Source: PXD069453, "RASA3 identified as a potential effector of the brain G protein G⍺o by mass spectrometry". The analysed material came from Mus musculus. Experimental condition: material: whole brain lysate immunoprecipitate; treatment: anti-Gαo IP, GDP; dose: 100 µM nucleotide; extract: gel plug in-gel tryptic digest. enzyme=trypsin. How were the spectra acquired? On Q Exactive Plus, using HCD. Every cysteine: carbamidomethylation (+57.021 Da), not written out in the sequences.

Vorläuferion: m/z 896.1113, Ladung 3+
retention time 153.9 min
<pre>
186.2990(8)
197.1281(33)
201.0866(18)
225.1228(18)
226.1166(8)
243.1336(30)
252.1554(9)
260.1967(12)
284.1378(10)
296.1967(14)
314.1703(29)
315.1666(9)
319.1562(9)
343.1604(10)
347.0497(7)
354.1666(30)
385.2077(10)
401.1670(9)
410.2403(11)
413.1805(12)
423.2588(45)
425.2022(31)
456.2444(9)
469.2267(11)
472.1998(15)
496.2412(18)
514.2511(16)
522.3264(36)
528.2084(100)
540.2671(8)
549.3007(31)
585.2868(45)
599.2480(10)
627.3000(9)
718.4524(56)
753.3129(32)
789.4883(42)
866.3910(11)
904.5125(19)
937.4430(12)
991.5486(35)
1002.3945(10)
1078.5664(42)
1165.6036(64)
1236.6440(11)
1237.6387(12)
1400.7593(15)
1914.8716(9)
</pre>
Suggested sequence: ELEAAAPWEDPGALASSSDAPVVYLK (firm)
PTMs: none
Elemental formula: C121H184N28O41
Calculated monoisotopic mass: 2685.3174 Da
Matched intensity: 78%
Peak identities: 197.1281: PV internal | 201.0866: EA internal | 225.1228: b2-H2O | 226.1166: PGA internal | 243.1336: b2 | 260.1967: y2 | 284.1378: PW internal | 296.1967: PVV internal | 314.1703: LEA internal | 343.1604: EAAA internal | 354.1666: b3-H2O | 385.2077: LEAA internal | 410.2403: PGALA internal | 413.1805: PWE internal | 423.2588: y3 | 425.2022: b4-H2O | 496.2412: b5-H2O | 514.2511: b5 | 522.3264: y4 | 528.2084: PWED internal | 585.2868: b6 | 718.4524: y6 | 789.4883: y7 | 904.5125: y8 | 991.5486: y9 | 1078.5664: y10 | 1165.6036: y11 | 1236.6440: y12 | 1237.6387: y12 iso1